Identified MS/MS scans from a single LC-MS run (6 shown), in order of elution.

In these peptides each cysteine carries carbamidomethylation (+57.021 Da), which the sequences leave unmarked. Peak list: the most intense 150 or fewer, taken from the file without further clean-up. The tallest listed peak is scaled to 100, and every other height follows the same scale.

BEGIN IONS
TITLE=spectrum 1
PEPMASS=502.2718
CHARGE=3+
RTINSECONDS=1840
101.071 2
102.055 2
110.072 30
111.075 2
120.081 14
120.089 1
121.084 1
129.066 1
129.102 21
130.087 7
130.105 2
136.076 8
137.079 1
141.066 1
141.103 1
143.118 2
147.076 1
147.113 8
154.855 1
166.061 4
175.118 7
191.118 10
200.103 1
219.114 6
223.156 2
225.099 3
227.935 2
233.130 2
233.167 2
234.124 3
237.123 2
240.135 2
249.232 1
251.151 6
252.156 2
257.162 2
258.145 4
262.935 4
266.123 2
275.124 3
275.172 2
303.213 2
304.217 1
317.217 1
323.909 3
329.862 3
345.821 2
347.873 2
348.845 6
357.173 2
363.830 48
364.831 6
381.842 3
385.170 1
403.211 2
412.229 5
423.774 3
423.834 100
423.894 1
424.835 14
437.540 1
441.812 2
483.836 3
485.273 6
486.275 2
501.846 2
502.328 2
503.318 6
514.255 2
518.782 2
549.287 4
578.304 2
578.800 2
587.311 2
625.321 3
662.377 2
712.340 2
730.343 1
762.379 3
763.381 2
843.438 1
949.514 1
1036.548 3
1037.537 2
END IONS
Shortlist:
1) AFIHSSSLIHHQK | 99%
Elemental formula: C68H105N21O18
Taxon: Homo sapiens
Ions assigned: imm Q (101.071), imm H (110.072), imm H M+1 (111.075), imm F (120.081), imm F M+1 (121.084), y1-H2O (129.102), y1-NH3 (130.087), y1-H2O M+1 (130.105), y1 (147.113), a2 (191.118), b2 (219.114), y2-H2O (257.162), y2-NH3 (258.145), y2 (275.172), y3 (412.229), y9²⁺ (518.782), y4 (549.287), y10-H2O²⁺ (578.304), y10-H2O²⁺ M+1 (578.800), y10²⁺ (587.311), b6-H2O (625.321), y5 (662.377), b7-H2O (712.340), b7 (730.343), b8 (843.438), y8 (949.514), y9 (1036.548)

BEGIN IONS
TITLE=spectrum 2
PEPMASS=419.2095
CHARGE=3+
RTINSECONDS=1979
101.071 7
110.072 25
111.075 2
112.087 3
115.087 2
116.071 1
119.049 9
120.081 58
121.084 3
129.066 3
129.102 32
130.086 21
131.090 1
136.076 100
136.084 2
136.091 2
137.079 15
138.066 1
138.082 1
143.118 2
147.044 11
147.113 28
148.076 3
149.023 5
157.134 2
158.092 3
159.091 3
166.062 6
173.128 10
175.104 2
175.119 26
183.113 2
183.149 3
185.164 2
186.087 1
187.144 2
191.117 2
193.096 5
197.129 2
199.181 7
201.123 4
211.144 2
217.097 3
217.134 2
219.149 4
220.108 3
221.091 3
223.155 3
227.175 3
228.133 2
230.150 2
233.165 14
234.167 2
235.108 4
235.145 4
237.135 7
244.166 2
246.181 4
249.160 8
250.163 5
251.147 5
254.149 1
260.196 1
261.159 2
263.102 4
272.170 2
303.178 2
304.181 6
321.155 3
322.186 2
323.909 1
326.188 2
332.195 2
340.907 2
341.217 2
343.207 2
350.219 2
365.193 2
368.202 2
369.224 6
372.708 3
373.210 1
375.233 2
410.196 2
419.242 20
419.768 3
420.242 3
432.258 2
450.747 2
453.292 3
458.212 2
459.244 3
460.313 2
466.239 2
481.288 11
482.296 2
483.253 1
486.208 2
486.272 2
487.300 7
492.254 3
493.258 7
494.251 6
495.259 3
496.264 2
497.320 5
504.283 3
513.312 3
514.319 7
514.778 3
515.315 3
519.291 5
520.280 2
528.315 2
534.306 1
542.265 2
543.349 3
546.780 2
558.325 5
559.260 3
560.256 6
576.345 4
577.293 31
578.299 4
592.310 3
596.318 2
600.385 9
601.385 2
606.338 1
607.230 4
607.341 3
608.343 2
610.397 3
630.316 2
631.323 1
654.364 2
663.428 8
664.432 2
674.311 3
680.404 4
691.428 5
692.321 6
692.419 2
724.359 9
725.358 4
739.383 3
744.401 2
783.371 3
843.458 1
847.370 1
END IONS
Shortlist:
1) YGAGYHM(+15.99)TLVK | 99%
Elemental formula: C57H86N14O16S
Taxon: Homo sapiens
Ions assigned: imm H (110.072), imm H M+1 (111.075), y1-H2O (129.102), y1-NH3 (130.086), y1-NH3 M+1 (131.090), imm Y (136.076), imm Y M+1 (137.079), imm Y M+2 (138.082), y1 (147.113), internal-GAG (186.087), a2 (193.096), b2 (221.091), y2 (246.181), y5²⁺ (304.181), y6²⁺ (372.708), y6²⁺ M+1 (373.210), y4 (460.313), y10-CH4SO²⁺ (514.778), y5-CH4SO (543.349), y10²⁺ (546.780), y5 (607.341), y5 M+1 (608.343), y6-CH4SO (680.404), y6 (744.401)

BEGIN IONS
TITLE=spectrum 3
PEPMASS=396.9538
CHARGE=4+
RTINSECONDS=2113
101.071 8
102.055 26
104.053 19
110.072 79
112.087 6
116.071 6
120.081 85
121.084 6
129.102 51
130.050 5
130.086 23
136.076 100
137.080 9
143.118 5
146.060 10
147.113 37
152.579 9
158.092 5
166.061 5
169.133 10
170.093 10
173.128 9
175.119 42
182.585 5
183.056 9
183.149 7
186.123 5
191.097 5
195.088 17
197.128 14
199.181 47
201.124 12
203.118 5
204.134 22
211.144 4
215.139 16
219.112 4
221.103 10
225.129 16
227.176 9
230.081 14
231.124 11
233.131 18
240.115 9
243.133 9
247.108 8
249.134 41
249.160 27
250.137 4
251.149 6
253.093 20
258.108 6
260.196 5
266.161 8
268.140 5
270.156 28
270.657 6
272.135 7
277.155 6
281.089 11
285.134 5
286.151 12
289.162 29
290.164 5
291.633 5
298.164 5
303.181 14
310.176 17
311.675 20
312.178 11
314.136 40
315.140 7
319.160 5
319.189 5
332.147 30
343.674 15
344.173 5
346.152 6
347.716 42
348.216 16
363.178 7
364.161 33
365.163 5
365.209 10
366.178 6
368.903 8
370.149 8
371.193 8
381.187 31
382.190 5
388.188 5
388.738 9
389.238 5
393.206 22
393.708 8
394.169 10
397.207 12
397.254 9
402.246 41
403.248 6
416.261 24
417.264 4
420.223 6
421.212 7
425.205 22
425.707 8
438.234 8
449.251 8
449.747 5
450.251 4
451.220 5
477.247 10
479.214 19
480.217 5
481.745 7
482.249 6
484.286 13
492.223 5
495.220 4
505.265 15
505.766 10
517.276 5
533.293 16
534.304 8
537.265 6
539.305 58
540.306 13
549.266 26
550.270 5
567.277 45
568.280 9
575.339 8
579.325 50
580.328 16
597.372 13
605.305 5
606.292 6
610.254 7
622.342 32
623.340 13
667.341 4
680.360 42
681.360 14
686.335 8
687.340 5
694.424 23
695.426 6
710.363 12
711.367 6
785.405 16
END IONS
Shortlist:
1) KHDIELYM(+15.99)HLNR | 99%
Elemental formula: C69H109N21O20S
Taxon: Homo sapiens
Ions assigned: imm E (102.055), imm M (104.053), imm H (110.072), imm R-NH3 (112.087), imm Y (136.076), imm Y M+1 (137.080), y1-NH3 (158.092), y1 (175.119), b3-NH3²⁺ (182.585), b3²⁺ (191.097), b2-NH3 (249.134), b2-NH3 M+1 (250.137), b2 (266.161), y4²⁺ (270.156), y4²⁺ M+1 (270.657), y2-NH3 (272.135), y2 (289.162), y2 M+1 (290.164), y5-CH4SO²⁺ (311.675), y5-CH4SO²⁺ M+1 (312.178), y5²⁺ (343.674), y5²⁺ M+1 (344.173), b3-H2O (363.178), b3-NH3 (364.161), b3-NH3 M+1 (365.163), internal-HDI (366.178), b3 (381.187), b3 M+1 (382.190), y6-CH4SO²⁺ (393.206), y6-CH4SO²⁺ M+1 (393.708), y3 (402.246), y3 M+1 (403.248), y6²⁺ (425.205), y6²⁺ M+1 (425.707), y7-CH4SO²⁺ (449.747), y7-CH4SO²⁺ M+1 (450.251), b4-NH3 (477.247), y7²⁺ (481.745), y7²⁺ M+1 (482.249), internal-HDIE (495.220), y8-H2O²⁺ (537.265), y4 (539.305), y4 M+1 (540.306), b5-H2O (605.305), b5-NH3 (606.292), y5-CH4SO (622.342), y5-CH4SO M+1 (623.340), y5 (686.335), y5 M+1 (687.340), y6-CH4SO (785.405)

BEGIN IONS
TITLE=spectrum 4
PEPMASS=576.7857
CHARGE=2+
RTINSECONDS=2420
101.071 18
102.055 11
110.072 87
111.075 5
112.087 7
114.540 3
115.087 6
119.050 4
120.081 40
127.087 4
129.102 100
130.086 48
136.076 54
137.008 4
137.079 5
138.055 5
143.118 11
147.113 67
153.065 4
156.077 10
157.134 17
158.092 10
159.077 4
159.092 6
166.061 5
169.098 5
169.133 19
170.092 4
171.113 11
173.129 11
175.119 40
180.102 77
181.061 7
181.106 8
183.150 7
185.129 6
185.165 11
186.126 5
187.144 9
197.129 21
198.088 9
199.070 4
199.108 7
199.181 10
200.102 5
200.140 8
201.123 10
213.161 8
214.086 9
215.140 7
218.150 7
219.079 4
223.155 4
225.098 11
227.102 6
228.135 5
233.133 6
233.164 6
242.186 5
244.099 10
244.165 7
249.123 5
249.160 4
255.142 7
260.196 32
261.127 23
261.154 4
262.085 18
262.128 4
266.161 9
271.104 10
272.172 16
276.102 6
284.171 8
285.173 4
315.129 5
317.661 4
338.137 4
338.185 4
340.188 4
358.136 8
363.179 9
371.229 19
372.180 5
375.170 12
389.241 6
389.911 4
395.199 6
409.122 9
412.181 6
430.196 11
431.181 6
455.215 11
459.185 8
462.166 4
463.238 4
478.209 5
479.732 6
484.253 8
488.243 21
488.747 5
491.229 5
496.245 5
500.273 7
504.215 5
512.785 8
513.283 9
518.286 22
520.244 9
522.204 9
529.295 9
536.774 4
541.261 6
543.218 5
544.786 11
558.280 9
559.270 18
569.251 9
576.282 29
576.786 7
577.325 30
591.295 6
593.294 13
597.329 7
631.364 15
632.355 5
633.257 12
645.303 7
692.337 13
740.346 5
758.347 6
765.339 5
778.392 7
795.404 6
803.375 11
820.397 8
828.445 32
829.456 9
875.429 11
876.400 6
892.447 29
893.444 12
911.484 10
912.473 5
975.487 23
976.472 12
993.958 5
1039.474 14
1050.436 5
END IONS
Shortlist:
1) IM(+15.99)NM(+15.99)IEEIK | 99%
Elemental formula: C48H85N11O17S2
Taxon: Homo sapiens
Ions assigned: imm E (102.055), y1-H2O (129.102), y1-NH3 (130.086), y1 (147.113), b2-CH4SO (197.129), a2 (233.133), y2-H2O (242.186), y2 (260.196), b2 (261.127), b2 M+1 (262.128), b3-NH3 (358.136), y3-H2O (371.229), internal-IEE (372.180), b3 (375.170), y3 (389.241), internal-M(+15.99)NM(+15.99) (409.122), y8-CH4SO²⁺ (488.243), y8-CH4SO²⁺ M+1 (488.747), y4-H2O (500.273), internal-NM(+15.99)IE (504.215), y4 (518.286), y8²⁺ (520.244), b4 (522.204), precursor-CH4SO²⁺ (544.786), precursor²⁺ (576.786), y5 (631.364), y6 (778.392), y7-CH4SO (828.445), y7-CH4SO M+1 (829.456), y7-NH3 (875.429), y7 (892.447), y7 M+1 (893.444), y8-CH4SO (975.487), y8 (1039.474)

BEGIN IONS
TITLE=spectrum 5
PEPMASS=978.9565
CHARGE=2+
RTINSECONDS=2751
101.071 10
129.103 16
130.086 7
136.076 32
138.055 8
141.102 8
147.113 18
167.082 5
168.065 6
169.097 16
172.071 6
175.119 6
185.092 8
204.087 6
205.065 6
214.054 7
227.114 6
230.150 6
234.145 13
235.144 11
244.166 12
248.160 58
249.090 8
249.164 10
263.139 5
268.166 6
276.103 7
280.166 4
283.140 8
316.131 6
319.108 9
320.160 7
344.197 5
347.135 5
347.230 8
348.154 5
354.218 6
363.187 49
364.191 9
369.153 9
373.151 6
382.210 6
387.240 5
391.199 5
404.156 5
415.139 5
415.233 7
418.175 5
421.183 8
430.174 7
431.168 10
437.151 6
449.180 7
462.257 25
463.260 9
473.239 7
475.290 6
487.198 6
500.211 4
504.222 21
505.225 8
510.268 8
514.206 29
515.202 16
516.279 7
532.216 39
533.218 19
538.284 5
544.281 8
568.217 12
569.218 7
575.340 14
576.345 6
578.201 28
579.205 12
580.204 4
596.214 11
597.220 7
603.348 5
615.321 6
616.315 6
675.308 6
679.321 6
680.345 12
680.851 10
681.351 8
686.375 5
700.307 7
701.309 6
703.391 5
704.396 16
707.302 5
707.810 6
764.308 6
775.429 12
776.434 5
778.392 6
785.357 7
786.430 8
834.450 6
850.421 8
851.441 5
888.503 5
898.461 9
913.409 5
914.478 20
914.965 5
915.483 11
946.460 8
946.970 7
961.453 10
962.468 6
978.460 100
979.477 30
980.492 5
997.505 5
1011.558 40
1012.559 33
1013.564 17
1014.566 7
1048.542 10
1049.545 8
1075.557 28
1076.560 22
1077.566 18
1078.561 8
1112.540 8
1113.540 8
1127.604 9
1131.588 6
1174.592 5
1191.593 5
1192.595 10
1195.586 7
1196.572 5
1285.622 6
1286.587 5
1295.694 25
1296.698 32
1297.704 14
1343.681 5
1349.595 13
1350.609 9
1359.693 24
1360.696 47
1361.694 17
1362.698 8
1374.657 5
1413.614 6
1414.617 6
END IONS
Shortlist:
1) VYGAQNEM(+15.99)CLATQQLSK | 90%
Elemental formula: C81H133N23O29S2
Taxon: Homo sapiens
Ions assigned: imm Q (101.071), y1-H2O (129.103), y1-NH3 (130.086), imm Y (136.076), y1 (147.113), y2 (234.145), a2 (235.144), b2 (263.139), b3 (320.160), y3 (347.230), b4 (391.199), y4 (475.290), y5 (603.348), y6-H2O (686.375), y6 (704.396), y7 (775.429), y7 M+1 (776.434), y8 (888.503), y9 (1048.542), y9 M+1 (1049.545), y10-CH4SO (1131.588), y10 (1195.586)

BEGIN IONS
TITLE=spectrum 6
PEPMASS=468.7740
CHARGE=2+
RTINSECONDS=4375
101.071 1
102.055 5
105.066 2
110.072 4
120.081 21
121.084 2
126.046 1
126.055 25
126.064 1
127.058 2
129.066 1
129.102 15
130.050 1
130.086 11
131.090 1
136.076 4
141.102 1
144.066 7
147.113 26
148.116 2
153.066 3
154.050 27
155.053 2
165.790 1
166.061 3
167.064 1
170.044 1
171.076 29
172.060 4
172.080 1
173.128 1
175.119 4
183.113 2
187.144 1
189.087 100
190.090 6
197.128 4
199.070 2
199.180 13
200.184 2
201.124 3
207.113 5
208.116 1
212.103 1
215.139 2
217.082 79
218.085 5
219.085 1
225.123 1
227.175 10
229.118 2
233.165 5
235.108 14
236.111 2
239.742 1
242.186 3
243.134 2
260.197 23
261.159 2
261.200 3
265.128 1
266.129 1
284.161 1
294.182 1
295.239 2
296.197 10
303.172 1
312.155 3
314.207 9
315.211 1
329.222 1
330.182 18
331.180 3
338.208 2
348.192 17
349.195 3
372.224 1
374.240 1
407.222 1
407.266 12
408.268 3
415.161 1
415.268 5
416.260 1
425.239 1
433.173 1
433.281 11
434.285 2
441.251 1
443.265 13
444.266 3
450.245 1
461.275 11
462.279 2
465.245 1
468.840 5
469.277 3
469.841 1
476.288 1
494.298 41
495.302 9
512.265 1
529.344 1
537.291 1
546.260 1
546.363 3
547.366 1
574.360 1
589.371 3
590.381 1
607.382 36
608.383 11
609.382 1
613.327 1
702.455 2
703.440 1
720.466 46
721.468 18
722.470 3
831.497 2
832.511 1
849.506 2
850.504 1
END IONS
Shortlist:
1) SELLSFIK | 99%
Elemental formula: C44H73N9O13
Taxon: Homo sapiens
Ions assigned: imm E (102.055), imm F (120.081), imm F M+1 (121.084), y1-H2O (129.102), y1-NH3 (130.086), y1-NH3 M+1 (131.090), y1 (147.113), y1 M+1 (148.116), internal-LS-CO (173.128), internal-LS-H2O (183.113), a2 (189.087), a2 M+1 (190.090), b2-H2O (199.070), internal-LL-CO (199.180), internal-LL-CO M+1 (200.184), internal-LS (201.124), internal-SF-CO (207.113), internal-SF-CO M+1 (208.116), internal-EL-CO (215.139), b2 (217.082), b2 M+1 (218.085), internal-EL-H2O (225.123), internal-LL (227.175), internal-FI-CO (233.165), internal-SF (235.108), internal-SF M+1 (236.111), y2-H2O (242.186), internal-EL (243.134), y2 (260.197), internal-FI (261.159), y2 M+1 (261.200), internal-LLS-H2O (296.197), b3-H2O (312.155), internal-LLS (314.207), internal-LLS M+1 (315.211), internal-LSF-H2O (330.182), internal-LSF (348.192), internal-LSF M+1 (349.195), y3 (407.266), y3 M+1 (408.268), b4-H2O (425.239), internal-LLSF (461.275), internal-LLSF M+1 (462.279), y4-H2O (476.288), y4 (494.298), y4 M+1 (495.302), y5-H2O (589.371), y5 (607.382), y5 M+1 (608.383), y5 M+2 (609.382), y6-H2O (702.455), y6-NH3 (703.440), y6 (720.466), y6 M+1 (721.468), y6 M+2 (722.470), y7-H2O (831.497), y7 (849.506), y7 M+1 (850.504)

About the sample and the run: Organism of origin: Homo sapiens. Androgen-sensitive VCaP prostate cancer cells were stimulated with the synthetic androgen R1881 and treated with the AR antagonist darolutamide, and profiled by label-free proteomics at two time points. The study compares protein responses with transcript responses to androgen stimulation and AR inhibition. VCaP cells lysed in 5% SDS, trypsin digestion (S-trap), high-pH reverse phase fractionation into 6 fractions, 2 h nanoLC-MS/MS on Q Exactive Plus, label-free quantification with MaxQuant. Sample details: strain: VCaP; material: prostate cancer cell line. Enzymatic digestion was performed using trypsin. Precursors were fragmented using HCD; instrument: Q Exactive Plus.